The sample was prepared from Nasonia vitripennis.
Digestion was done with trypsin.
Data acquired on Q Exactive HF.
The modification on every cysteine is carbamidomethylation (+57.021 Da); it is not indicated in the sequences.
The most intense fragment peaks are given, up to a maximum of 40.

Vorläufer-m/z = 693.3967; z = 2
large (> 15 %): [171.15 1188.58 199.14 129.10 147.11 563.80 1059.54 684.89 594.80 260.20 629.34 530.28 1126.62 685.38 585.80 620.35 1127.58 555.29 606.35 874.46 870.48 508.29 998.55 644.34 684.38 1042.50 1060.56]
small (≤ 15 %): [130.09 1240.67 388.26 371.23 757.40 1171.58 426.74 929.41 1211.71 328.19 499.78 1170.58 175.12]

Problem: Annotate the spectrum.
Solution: 147.11 is y1 +K, 260.20 is y2 +I, 388.26 is y3 +Q, 629.34 is y10²⁺, 757.40 is b6, 870.48 is b7 +I, 998.55 is b8 +Q, 499.78 is b8²⁺, 1126.62 is b9 +Q, 563.80 is b9²⁺, 620.35 is b10²⁺ +I, 129.10 is y1-H2O, 130.09 is y1-NH3, 371.23 is y3-NH3, 1240.67 is y10-NH3, 426.74 is b7-H2O²⁺, 555.29 is b9-NH3²⁺, 684.38 is prec-H2O²⁺, 684.89 is prec-NH3²⁺

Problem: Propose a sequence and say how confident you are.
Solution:
1. KRQQSEIQQIK | confident, 99%

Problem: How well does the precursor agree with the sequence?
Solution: Error +0.1 ppm vs. calculated m/z 693.3966.

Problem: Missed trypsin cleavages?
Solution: Uncut after K1 and R2; total 2.

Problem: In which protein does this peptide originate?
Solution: Eukaryotic translation initiation factor 3 subunit A (100116055, A0A7M7GFH7), residues 622 to 632.